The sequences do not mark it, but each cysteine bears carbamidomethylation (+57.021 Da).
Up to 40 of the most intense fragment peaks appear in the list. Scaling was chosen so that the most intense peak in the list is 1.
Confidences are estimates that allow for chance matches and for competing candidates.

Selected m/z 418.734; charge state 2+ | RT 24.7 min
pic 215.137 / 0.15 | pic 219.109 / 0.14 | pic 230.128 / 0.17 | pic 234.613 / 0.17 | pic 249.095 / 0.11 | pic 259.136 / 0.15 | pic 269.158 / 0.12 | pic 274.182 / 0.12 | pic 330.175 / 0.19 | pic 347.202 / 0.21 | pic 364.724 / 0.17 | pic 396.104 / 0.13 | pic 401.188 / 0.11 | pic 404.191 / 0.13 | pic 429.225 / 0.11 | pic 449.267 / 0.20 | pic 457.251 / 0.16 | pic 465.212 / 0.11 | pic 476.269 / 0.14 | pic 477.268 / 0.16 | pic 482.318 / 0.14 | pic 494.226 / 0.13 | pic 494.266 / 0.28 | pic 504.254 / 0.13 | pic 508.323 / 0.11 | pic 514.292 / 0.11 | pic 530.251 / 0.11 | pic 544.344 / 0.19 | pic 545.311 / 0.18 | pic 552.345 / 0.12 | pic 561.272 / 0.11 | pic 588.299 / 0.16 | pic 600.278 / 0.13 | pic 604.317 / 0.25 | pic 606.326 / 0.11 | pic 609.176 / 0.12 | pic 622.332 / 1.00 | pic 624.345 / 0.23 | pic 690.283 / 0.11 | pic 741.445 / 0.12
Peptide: TLQFATR (prob. 0.90)
Monoisotopic mass: 835.4552 Da | Intensity explained: 35% | Cleavages seen: 3 of 6 | Precursor neutral mass: 835.453 Da | Order not fixed by the main ion series: T1-L2, A5-R7
Peak identities:
y5 622.332
y4 494.266
y5-H2O 604.317
y3 347.202
y3-NH3 330.175
b2 215.137
y2-NH3 259.136
y4-H2O 476.269

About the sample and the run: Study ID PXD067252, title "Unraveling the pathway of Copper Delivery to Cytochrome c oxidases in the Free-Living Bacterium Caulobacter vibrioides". The sample was taken from Caulobacter vibrioides NA1000. Experimental condition: strain: NA1000; material: whole cells. Digestion of the proteins employed trypsin. Source instrument: timsTOF Pro.